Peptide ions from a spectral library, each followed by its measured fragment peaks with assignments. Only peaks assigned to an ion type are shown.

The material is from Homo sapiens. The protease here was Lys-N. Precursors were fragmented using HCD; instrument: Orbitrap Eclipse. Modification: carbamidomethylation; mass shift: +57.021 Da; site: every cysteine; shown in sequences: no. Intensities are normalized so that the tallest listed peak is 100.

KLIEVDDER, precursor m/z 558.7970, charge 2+
[
175.119 14 y1
214.190 3 a2
224.177 5 b2-18
225.160 5 b2-17
242.186 8 b2
243.133 4 internal IE
304.161 51 y2
337.261 4 b3-18
355.272 7 b3
419.187 11 y3
534.218 14 y4
550.286 5 parent-17^2
633.280 25 y5
744.314 3 y6-18
762.325 55 y6
813.436 11 b7
875.410 100 y7
988.492 62 y8
]
Estimated probability: 0.99